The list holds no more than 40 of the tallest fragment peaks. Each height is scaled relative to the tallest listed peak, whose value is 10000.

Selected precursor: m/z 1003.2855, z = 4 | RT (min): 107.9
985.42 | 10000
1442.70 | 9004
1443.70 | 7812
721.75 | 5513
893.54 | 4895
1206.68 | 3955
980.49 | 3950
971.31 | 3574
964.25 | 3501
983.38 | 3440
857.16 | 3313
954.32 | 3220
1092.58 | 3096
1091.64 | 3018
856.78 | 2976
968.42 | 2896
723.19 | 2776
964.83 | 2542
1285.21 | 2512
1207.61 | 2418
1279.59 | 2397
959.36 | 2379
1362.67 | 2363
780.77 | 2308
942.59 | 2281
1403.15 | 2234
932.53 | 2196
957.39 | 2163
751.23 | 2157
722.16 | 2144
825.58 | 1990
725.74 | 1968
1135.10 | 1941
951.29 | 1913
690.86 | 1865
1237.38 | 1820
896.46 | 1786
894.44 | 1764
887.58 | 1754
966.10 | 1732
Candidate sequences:
1. [TMTpro]-FGLTGLVVDPDAQGQQAPVAAEVPAGPYDALLEAAVR | 0.60
Interpreted peaks: 893.54 [b6], 894.44 [b6 13C], 957.39 [y9], 966.10 [b16^2], 1091.64 [b8], 1135.10 [b20^2], 1206.68 [b9], 1207.61 [b9 13C], 1403.15 [y28^2], 1442.70 [y14], 1443.70 [y14 13C]

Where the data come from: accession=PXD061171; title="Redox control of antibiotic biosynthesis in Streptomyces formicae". The sample under study is from Streptomyces formicae. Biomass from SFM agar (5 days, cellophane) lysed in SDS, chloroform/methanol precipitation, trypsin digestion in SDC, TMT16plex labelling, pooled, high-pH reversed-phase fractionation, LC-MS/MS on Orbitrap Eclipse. Experimental condition: material: whole-cell biomass; medium: SFM agar; time: 5 days growth. Enzyme used for proteolysis: trypsin. MS/MS on Orbitrap Eclipse, fragmentation by CID. MS2 resolution: low (0.5 m/z tolerance).